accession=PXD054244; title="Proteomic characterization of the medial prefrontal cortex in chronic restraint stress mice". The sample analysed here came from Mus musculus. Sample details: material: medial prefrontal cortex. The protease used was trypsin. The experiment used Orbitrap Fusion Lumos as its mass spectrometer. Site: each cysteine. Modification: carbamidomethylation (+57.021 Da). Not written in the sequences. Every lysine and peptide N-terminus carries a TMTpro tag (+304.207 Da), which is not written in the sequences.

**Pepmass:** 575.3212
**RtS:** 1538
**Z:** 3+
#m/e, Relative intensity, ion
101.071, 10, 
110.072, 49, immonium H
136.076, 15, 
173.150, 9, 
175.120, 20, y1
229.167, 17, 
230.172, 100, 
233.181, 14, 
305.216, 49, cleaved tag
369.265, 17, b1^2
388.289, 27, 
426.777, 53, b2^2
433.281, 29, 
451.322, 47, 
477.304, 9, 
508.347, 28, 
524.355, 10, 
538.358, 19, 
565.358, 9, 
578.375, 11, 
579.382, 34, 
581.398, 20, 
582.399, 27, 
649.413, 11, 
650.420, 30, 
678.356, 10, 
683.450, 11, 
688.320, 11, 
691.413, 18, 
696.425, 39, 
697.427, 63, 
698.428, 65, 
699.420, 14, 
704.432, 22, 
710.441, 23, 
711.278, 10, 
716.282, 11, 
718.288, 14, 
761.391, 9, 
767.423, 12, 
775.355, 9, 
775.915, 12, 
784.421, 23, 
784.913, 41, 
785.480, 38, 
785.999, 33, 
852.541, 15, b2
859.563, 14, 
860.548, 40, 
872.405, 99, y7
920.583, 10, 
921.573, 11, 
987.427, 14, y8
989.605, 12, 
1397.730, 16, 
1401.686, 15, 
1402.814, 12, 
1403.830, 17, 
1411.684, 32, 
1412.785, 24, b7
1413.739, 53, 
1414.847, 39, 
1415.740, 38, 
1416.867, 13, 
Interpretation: KDRESMGHR
Confidence: fairly high
PTMs: only the fixed ones
Chemical formula: C59[13C]14H124N20[15N]4O21S
Share of listed intensity explained: 21%
Observed mass: 1722.942 Da